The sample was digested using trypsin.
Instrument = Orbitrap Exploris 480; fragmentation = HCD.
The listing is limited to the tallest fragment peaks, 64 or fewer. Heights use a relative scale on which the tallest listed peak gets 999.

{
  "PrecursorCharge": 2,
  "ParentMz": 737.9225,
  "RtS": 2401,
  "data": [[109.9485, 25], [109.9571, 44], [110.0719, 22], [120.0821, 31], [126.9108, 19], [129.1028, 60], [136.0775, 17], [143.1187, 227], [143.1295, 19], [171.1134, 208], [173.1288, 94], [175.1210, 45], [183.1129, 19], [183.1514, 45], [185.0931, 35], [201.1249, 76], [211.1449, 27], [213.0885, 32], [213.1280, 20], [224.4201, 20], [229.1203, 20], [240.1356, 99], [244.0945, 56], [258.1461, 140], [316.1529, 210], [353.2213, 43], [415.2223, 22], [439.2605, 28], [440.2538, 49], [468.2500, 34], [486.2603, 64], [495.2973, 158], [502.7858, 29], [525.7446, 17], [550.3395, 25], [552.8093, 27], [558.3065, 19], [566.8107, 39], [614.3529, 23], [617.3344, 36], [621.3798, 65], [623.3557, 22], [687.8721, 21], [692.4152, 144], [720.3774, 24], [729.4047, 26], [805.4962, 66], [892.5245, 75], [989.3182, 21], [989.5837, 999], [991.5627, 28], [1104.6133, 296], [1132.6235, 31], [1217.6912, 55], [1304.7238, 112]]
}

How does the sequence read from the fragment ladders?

From precursor m/z 737.9225 and charge 2+, the neutral mass comes to 1473.830 Da.

y series, read from the C-terminus, beginning at water plus a proton (19.018):
y1 175.1210: +156.1032 = R
y(n) 550.3395: +375.2185 = residues not identified by this step
y(n) 621.3798: +71.0403 = A
y(n) 692.4152: +71.0354 = A
y(n) 805.4962: +113.0810 = L/I
y(n) 892.5245: +87.0283 = S
y(n) 989.5837: +97.0592 = P
y(n) 1104.6133: +115.0296 = D
y(n) 1217.6912: +113.0779 = L/I
y(n) 1304.7238: +87.0326 = S
Last y -> MH+ (whole peptide): 170.11 = a mass that would fit A + V, or G + L/I

Here is the b series, read from the N-terminus and starting from a proton (1.007):
b2 171.1134: +170.1061 = a mass that would fit A + V, or G + L/I
b3 258.1461: +87.0327 = S
b5 486.2603: +228.1142 = a mass that would fit D + L/I, or E + V

Result: (170.1061 Da)SLDPSLAA(375.2185 Da)R, incomplete where a mass is shown. Read L as L or I.

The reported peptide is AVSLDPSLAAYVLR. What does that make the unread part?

170.1061 Da is AV, whose residues add up to 170.106.
375.2185 Da is YVL, whose residues add up to 375.216.
The peptide's calculated mass is 1473.819 Da.

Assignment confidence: almost certain, 99%
Assigned peaks: 175.1210 y1; 550.3395 y4; 621.3798 y5; 692.4152 y6; 805.4962 y7; 892.5245 y8; 989.5837 y9; 495.2973 y9++; 1104.6133 y10; 552.8093 y10++; 1217.6912 y11; 1304.7238 y12; 171.1134 b2; 258.1461 b3; 486.2603 b5; 240.1356 b3-H2O; 353.2213 b4-H2O; 468.2500 b5-H2O; 143.1187 a2; 729.4047 p-NH3++; 173.1288 int. SL-CO; 183.1129 int. SL-H2O; 185.0931 int. PS; 201.1249 int. SL; 213.0885 int. DP; 229.1203 int. LD; 316.1529 int. SLD; 415.2223 int. VSLD; 440.2538 int. PSLAA; 136.0775 immonium Y